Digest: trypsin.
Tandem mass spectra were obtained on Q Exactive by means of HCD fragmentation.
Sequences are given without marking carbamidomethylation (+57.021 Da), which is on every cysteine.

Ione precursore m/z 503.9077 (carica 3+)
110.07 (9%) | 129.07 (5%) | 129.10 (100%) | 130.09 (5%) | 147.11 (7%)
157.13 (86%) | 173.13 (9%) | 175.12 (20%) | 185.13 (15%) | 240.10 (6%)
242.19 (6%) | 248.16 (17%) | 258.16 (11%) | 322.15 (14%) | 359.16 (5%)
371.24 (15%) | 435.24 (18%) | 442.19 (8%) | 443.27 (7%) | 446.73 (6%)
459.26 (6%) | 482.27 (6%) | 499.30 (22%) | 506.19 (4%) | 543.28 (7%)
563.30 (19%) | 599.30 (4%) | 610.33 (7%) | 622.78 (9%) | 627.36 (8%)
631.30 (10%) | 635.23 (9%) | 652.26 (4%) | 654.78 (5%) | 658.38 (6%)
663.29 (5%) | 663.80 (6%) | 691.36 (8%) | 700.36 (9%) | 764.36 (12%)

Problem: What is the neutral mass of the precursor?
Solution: The calculation (m/z − 1.00728) × 3 returns 1508.701 Da.

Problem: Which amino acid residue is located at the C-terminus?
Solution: Arginine (R)

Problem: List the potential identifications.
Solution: AIKDDM[Oxidation]EQQLM[Oxidation]R (0.99)

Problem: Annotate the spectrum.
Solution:
mz,ion
157.13,a2
175.12,y1
185.13,b2
258.16,y2-CH4SO
322.15,y2
359.16,internal KDD
371.24,y3-CH4SO
435.24,y3
499.30,y4-CH4SO
506.19,internal KDDM[Oxidation]
543.28,b5
563.30,y4
627.36,y5-CH4SO
631.30,y10-CH4SO(2+)
654.78,y10-NH3(2+)
663.29,y10(2+)
663.80,y10(2+) 13C
691.36,y5

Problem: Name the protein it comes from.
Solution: Proline dipeptidase (pepQ, B5Y692, Coprothermobacter proteolyticus), residues 132 to 143.

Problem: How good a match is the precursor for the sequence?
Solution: The calculated value is m/z 503.9060, and the resulting error is +3.3 ppm.